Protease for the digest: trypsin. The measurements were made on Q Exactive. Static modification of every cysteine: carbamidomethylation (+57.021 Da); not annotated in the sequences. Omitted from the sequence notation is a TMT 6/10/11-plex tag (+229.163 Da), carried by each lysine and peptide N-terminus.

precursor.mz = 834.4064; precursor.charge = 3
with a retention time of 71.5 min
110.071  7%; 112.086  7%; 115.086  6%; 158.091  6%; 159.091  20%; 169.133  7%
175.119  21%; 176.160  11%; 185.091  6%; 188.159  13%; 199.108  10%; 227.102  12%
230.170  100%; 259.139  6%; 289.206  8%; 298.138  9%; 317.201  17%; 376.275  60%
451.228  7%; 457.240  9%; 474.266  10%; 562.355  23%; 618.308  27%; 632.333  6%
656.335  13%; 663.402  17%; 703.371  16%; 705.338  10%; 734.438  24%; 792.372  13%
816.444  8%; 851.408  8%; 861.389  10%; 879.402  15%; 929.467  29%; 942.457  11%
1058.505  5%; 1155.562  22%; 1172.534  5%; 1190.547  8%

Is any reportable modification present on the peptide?
Modifications to report: none.

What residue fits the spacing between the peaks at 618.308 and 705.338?
The observed gap, 87.030, agrees with the residue mass of serine (S), 87.032.

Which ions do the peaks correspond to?
175.119 → y1 +R
474.266 → y4 +PTT
632.333 → y6 +AS
703.371 → y7 +A
929.467 → y9 +PE
1058.505 → y10 +E
1155.562 → y11 +P
656.335 → y12++ +R
942.457 → y18++
317.201 → b1 +S
618.308 → b3 +WD
705.338 → b4 +S
792.372 → b5 +S
879.402 → b6 +S
1190.547 → b9 +PVD
158.091 → y1-NH3
259.139 → y2-NH3
457.240 → y4-NH3
861.389 → b6-H2O
1172.534 → b9-H2O
289.206 → a1
851.408 → a6
185.091 → internal SP
199.108 → internal PT
227.102 → internal PE
298.138 → internal PEA
112.086 → immonium R-NH3
159.091 → immonium W
230.170 → intact tag

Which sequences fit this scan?
SWDSSSPVDRPEPEAASPTTR (0.99)

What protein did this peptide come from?
Zinc finger C3HC-type protein 1 (ZC3HC1, Q86WB0), residues 354 to 374.